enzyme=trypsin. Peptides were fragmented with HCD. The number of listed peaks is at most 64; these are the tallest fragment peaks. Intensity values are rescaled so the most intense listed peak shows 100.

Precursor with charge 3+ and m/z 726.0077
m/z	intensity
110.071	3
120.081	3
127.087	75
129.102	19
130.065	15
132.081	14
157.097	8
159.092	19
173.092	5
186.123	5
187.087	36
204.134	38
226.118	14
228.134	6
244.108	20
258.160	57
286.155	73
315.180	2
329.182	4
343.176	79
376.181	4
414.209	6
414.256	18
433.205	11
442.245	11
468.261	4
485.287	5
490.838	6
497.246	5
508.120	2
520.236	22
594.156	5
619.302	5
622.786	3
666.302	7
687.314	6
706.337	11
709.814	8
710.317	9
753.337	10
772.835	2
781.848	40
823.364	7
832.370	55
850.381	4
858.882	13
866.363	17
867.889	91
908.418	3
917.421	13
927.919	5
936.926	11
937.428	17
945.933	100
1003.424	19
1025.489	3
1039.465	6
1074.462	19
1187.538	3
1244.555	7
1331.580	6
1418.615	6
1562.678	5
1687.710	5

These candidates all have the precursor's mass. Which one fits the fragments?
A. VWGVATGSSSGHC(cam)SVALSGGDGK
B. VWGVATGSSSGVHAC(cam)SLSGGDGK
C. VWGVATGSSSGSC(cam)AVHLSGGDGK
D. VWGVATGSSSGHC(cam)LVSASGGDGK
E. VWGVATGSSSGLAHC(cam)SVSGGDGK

E, which is VWGVATGSSSGLAHC(cam)SVSGGDGK. Count of matched b and y ions: 21 for A, 21 for B, 21 for C, 21 for D and 26 for E.

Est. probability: 99%
Assigned peaks: 945.933 = y21++ | 867.889 = y19++ | 343.176 = b3 | 286.155 = b2 | 258.160 = a2 | 832.370 = y18++ | 781.848 = y17++ | 204.134 = y2 | 520.236 = y6 | 244.108 = int(WG) | 1074.462 = y11 | 159.092 = imm. W | 129.102 = y1-H2O | 1003.424 = y10 | 866.363 = y9 | 937.428 = y21-NH3++ | 858.882 = y19-H2O++ | 917.421 = y20++ | 706.337 = y8 | 936.926 = y21-H2O++ | 442.245 = b4 | 433.205 = y5 | 753.337 = y16++ | 710.317 = y15++ M+1 | 157.097 = int(GV) | 709.814 = y15++ | 823.364 = y18-H2O++ | 666.302 = y14++ | 1244.555 = y13 | 1331.580 = y14 | 228.134 = int(GVA) | 414.209 = int(WGVA) | 1418.615 = y15 | 619.302 = y7 | 1562.678 = y17 | 173.092 = int(AT) | 186.123 = y2-H2O | 376.181 = y4 | 329.182 = int(GVAT) | 1187.538 = y12 | 110.071 = imm. H | 908.418 = y20-H2O++ | 622.786 = y13++ | 315.180 = a3 | 772.835 = y17-H2O++